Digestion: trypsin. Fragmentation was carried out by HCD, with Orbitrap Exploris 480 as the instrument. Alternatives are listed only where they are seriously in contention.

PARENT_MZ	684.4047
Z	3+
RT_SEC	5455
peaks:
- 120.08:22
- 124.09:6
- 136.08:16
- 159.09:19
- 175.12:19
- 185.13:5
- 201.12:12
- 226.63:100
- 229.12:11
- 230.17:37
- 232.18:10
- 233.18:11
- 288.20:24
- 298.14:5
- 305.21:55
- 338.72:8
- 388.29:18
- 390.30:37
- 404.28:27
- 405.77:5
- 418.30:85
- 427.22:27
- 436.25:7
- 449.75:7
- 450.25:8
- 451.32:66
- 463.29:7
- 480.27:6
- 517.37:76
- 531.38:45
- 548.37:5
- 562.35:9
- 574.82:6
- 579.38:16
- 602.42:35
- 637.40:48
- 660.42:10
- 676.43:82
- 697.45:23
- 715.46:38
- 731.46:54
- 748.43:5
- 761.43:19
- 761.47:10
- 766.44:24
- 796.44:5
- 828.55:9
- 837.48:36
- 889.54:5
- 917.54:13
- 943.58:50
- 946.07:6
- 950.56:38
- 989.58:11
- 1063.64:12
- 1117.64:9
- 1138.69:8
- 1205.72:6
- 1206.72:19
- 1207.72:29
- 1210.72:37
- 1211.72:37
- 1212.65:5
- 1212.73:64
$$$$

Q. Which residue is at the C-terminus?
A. Lysine (K)

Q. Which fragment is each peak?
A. cleaved tag 305.21 | y3++ 338.72 | b1 404.28 | internal-PTID 427.22 | y1 451.32 | b2 517.37 | y2-NH3 562.35 | y2 579.38 | y3 676.43 | b4-H2O 697.45 | b4 715.46 | b5 828.55 | b6 943.58

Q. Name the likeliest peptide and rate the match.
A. [TMTpro]-VLPTIDLSTMPQK[TMTpro] (confidence 99%)

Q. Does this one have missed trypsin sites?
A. No.

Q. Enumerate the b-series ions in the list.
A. b1, b2, b4, b5 and b6.

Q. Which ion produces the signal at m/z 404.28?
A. m/z 404.28, ion b1, the first residue (V), charge 1+.